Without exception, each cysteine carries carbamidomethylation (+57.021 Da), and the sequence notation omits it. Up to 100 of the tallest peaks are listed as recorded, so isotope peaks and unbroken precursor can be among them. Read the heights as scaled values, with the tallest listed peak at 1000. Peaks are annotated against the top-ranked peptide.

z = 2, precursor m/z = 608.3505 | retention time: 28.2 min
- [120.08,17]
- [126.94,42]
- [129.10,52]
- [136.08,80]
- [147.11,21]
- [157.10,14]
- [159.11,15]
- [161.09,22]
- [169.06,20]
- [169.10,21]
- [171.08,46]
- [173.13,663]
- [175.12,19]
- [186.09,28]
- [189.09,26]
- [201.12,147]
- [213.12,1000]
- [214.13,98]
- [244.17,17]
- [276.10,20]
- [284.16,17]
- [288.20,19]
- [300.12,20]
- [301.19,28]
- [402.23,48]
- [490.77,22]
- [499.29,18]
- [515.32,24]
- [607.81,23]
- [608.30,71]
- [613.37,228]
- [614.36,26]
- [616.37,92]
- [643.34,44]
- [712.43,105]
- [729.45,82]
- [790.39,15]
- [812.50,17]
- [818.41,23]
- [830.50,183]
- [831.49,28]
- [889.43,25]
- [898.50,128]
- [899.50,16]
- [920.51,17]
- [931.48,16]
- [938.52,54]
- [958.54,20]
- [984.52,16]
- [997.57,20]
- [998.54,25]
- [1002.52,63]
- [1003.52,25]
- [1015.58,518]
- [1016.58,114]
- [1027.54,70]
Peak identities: 129.10: y1-H2O, 147.11: y1, 157.10: int(VG), 173.13: a2, 186.09: int(GQ), 201.12: b2, 244.17: y2, 301.19: y3, 402.23: y4, 499.29: y10-H2O(2+), 515.32: y5, 616.37: y6, 729.45: y7, 830.50: y8, 831.49: y8 isotope, 997.57: y10-H2O, 1015.58: y10, 1016.58: y10 isotope
Candidate peptides:
1. TVGQTLTLTGPK, firm, 99%
PTMs: none
Chemical formula: C53H94N14O18
Explained intensity: 45%
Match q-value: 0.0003
Order taken from the database: T1-V2, G3-Q4
Likely interfering peptide: STEGEVPVELR, 2+, precursor 608.31. Ions: 175.12: y1, 189.09: b2, 288.20: y2, 613.37: y5, 712.43: y6, 898.50: y8, 1027.54: y9

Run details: Proteins were cut into peptides with trypsin. Fragmentation used: HCD.